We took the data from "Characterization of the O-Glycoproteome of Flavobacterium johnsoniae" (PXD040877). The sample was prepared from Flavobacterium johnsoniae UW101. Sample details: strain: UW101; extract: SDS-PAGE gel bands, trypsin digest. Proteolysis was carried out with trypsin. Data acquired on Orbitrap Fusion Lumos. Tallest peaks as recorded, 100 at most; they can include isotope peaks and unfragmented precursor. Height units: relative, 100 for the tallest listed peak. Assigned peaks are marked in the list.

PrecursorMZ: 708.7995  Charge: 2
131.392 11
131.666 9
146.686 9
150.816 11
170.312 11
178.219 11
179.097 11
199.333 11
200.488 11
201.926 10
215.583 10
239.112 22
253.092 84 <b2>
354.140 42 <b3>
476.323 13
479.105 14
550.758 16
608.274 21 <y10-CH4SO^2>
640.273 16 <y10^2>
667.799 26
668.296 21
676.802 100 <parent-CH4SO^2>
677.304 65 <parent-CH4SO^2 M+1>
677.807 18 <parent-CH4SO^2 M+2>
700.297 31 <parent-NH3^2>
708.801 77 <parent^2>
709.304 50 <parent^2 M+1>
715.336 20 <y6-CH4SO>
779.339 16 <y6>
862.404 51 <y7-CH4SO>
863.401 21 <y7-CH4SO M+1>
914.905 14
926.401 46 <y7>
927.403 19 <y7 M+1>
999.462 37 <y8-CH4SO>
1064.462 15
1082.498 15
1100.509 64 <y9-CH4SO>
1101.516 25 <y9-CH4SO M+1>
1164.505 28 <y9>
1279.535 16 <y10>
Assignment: HDTHFQEEM[Oxidation]AR - very strong, 99%
PTMs: oxidation on M9; Chemical formula: C58H85N19O21S; Precursor error: -3.1 ppm; Bonds covered: 5 of 10; Source protein: Cytochrome C oxidase Cbb3 (Fjoh_2540, A5FGU4); Protein positions: 45-55; Organism: Flavobacterium johnsoniae